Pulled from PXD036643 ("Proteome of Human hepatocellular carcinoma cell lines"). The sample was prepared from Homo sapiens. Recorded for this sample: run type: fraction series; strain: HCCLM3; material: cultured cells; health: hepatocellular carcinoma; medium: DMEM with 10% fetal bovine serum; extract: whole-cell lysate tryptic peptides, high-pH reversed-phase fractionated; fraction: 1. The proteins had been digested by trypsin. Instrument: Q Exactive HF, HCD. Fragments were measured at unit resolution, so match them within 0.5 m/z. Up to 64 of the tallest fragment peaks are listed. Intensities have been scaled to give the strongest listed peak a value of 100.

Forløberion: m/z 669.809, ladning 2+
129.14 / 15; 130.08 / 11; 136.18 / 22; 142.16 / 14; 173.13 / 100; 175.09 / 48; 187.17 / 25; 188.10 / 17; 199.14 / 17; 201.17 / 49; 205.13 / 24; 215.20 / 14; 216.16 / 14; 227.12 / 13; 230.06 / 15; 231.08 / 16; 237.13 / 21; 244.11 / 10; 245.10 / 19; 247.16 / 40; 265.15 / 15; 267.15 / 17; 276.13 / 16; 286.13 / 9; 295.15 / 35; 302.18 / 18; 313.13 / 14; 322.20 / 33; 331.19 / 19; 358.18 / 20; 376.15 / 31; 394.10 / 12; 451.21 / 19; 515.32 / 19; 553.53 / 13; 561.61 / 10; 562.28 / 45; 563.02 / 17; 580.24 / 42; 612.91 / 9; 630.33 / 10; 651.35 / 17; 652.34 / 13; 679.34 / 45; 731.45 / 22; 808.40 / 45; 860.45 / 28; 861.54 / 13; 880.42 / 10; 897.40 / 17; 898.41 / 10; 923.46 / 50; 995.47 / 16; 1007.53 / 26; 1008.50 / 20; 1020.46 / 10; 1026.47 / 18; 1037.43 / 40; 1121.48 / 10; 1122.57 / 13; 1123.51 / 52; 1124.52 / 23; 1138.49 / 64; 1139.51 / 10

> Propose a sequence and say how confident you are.
SLTNDEVEEFR
Assignment confidence: 99%

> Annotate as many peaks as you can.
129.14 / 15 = ?; 130.08 / 11 = ?; 136.18 / 22 = ?; 142.16 / 14 = ?; 173.13 / 100 = a2; 175.09 / 48 = y1; 187.17 / 25 = ?; 188.10 / 17 = ?; 199.14 / 17 = ?; 201.17 / 49 = b2; 205.13 / 24 = ?; 215.20 / 14 = ?; 216.16 / 14 = ?; 227.12 / 13 = ?; 230.06 / 15 = ?; 231.08 / 16 = ?; 237.13 / 21 = ?; 244.11 / 10 = ?; 245.10 / 19 = ?; 247.16 / 40 = ?; 265.15 / 15 = ?; 267.15 / 17 = ?; 276.13 / 16 = ?; 286.13 / 9 = ?; 295.15 / 35 = ?; 302.18 / 18 = b3; 313.13 / 14 = ?; 322.20 / 33 = y2; 331.19 / 19 = ?; 358.18 / 20 = ?; 376.15 / 31 = ?; 394.10 / 12 = ?; 451.21 / 19 = y3; 515.32 / 19 = ?; 553.53 / 13 = ?; 561.61 / 10 = ?; 562.28 / 45 = y4-H2O; 563.02 / 17 = ?; 580.24 / 42 = y4; 612.91 / 9 = ?; 630.33 / 10 = ?; 651.35 / 17 = ?; 652.34 / 13 = ?; 679.34 / 45 = y5; 731.45 / 22 = ?; 808.40 / 45 = y6; 860.45 / 28 = a8; 861.54 / 13 = ?; 880.42 / 10 = ?; 897.40 / 17 = ?; 898.41 / 10 = ?; 923.46 / 50 = y7; 995.47 / 16 = ?; 1007.53 / 26 = ?; 1008.50 / 20 = ?; 1020.46 / 10 = y8-NH3; 1026.47 / 18 = ?; 1037.43 / 40 = y8; 1121.48 / 10 = y9-NH3; 1122.57 / 13 = ?; 1123.51 / 52 = ?; 1124.52 / 23 = ?; 1138.49 / 64 = y9; 1139.51 / 10 = y9 iso1

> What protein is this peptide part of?
Probable ATP-dependent RNA helicase DDX10 (DDX10, Q13206), residues 539 to 549.

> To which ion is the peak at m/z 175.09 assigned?
Assignment for m/z 175.09: y1, i.e. the last residue (R), charge 1+.

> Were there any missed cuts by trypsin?
No, none.